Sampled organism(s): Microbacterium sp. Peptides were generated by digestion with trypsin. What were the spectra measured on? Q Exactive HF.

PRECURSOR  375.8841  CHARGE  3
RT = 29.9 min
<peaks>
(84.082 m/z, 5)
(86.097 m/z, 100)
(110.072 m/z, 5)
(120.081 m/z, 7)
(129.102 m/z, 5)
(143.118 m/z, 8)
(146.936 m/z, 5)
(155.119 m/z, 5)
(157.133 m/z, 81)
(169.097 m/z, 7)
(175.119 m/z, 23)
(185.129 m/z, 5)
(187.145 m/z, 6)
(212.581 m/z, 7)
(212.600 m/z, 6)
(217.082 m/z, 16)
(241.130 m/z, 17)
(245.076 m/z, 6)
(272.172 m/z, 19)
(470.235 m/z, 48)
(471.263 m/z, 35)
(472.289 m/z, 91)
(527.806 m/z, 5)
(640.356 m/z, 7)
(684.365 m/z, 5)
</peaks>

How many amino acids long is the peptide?
Residue count: 10.

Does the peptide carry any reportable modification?
No, none to report.

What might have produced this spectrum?
AITRPDPSLR
ID confidence: high

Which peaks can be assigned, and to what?
y1: 175.119
y4: 472.289
y6: 684.365
y8^2: 471.263
y9^2: 527.806
b2: 185.129
a2: 157.133
TRPD internal: 470.235
imm L/I: 86.097